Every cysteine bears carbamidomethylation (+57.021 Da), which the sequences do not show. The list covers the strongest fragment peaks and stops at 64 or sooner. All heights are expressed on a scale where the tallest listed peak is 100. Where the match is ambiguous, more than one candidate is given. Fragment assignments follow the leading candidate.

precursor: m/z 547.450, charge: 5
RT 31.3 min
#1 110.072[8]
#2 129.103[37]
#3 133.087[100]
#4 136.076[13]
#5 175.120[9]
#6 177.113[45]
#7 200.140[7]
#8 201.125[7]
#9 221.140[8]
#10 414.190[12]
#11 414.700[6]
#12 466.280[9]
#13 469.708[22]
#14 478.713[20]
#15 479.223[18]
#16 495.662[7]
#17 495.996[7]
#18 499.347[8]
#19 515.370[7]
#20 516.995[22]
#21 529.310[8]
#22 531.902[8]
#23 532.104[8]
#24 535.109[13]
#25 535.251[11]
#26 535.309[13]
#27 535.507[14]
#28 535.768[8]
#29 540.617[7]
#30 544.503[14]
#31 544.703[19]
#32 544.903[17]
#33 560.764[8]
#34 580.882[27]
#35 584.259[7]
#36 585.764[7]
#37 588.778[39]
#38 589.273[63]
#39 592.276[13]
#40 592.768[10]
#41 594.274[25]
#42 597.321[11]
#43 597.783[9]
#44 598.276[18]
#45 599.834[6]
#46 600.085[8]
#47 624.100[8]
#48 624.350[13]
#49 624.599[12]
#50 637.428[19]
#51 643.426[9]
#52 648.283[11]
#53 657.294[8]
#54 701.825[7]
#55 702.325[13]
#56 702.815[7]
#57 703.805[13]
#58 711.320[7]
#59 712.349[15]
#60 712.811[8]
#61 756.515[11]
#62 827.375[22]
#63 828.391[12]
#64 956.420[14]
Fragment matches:
- 466.280: y3 +YRK
- 597.321: y4 +M
- 712.349: y5 +D
- 827.375: y6 +D
- 414.190: y6++
- 956.420: y7 +E
- 478.713: y7++
- 535.251: y8++ +L
- 592.768: y9++ +N[Deamidated]
- 657.294: y10++ +E
- 597.783: b10++
- 129.103: y1-H2O
- 469.708: y7-H2O++
- 584.259: y9-NH3++
- 648.283: y10-H2O++
- 712.811: y11-H2O++
- 479.223: b8-NH3++
- 560.764: b9-NH3++
- 588.778: b10-H2O++
- 589.273: b10-NH3++
- 701.825: b12-H2O++
- 702.325: b12-NH3++
- 110.072: immonium H
- 136.076: immonium Y
Peptide call: ETIVHQHEYGPEEN[Deamidated]LEDDMYRK - 60% or ETIVHQ[Deamidated]HEYGPEENLEDDMYRK - 30%
Same sequence; the site is what is uncertain.
Source protein: DNA repair protein complementing XP-A cells (XPA, P23025); Taxon: Homo sapiens; Precursor neutral mass: 2732.214 Da

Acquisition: The material is from Homo sapiens. The sample was digested using trypsin. How were the ions fragmented? By HCD.